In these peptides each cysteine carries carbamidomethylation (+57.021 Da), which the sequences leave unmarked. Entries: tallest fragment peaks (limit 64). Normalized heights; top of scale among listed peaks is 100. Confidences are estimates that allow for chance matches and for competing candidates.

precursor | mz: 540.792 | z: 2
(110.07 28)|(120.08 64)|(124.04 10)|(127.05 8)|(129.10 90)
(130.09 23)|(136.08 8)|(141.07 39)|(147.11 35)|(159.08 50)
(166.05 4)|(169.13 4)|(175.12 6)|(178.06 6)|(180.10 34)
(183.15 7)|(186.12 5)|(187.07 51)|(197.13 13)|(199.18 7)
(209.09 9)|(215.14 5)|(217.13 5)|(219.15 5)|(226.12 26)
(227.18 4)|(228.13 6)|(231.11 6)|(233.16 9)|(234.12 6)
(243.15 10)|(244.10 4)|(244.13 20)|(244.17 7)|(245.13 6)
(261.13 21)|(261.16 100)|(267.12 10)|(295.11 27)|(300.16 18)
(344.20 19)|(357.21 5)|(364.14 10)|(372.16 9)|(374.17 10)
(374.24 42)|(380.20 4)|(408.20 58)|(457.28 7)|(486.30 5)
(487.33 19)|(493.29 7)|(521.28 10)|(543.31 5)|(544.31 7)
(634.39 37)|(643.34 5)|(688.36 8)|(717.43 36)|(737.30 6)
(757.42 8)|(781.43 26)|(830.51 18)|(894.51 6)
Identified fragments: {"147.11": "y1+", "261.16": "y2+", "374.24": "y3+", "487.33": "y4+", "244.17": "y4++", "634.39": "y5+", "781.43": "y6+", "894.51": "y7+", "187.07": "b2+", "300.16": "b3+", "129.10": "y1-H2O+", "130.09": "y1-NH3+", "243.15": "y2-H2O+", "244.13": "y2-NH3+", "357.21": "y3-NH3+", "717.43": "y6-CH4SO+", "830.51": "y7-CH4SO+", "159.08": "a2+", "199.18": "int(LI-CO)", "227.18": "int(LI)", "228.13": "int(IN)", "261.13": "int(IM[Oxidation])", "267.12": "int(M[Oxidation]F-CO)", "295.11": "int(M[Oxidation]F)", "408.20": "int(IM[Oxidation]F)", "521.28": "int(IM[Oxidation]FL)", "120.08": "imm. F"}
Sequences that fit:
1) GEIM[Oxidation]FLINK	confident
Share of listed intensity explained: 69% | Bonds covered: 7 of 8 | Residues the ladder does not order: G1-E2

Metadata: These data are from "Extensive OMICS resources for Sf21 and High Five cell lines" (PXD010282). Species listed for the study: Spodoptera frugiperda and Trichoplusia ni. Recorded for this sample: strain: Sf21; material: cells; extract: tryptic peptides, high pH reversed-phase prefractionated; method: MaxQuant Andromeda peak list, HCD FTMS. The protease used was trypsin. Charge deconvolution was applied to those fragments whose charge was readable.